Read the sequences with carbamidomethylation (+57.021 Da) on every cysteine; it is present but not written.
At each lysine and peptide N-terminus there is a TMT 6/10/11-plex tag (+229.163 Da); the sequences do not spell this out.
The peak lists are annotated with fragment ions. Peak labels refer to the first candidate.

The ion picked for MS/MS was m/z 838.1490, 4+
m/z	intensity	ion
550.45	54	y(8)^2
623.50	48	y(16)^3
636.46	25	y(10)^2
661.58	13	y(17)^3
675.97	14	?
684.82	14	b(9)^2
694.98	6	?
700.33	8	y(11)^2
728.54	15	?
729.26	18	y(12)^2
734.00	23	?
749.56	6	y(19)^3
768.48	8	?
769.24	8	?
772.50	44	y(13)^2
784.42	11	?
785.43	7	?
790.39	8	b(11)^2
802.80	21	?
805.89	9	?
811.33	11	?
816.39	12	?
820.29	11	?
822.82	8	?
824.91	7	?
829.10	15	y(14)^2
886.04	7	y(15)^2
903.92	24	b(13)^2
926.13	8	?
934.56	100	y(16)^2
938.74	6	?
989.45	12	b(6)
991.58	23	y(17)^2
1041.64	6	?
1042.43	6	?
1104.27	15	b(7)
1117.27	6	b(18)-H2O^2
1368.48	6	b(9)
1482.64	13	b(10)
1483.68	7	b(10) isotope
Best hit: NDQDTWDYTNPNLSGQGDPGSNPN(+0.98)KR
ID confidence: 0.60
Next best: NDQDTWDYTNPNLSGQGDPGSN(+0.98)PNKR - 0.20
The peaks do not settle the modification site.
Measured neutral mass: 3348.567 Da

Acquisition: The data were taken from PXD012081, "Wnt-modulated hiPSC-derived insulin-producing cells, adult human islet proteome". Sample: Homo sapiens. The sample: run type: fraction series; material: hiPSC-derived pancreatic endocrine cells and adult pancreatic islets (mixed in TMT pool); extract: basic pH reversed-phase peptide fraction. Digestion enzyme: trypsin. Instrument: Orbitrap Fusion; fragmentation: CID. Fragment tolerance: 0.5 m/z.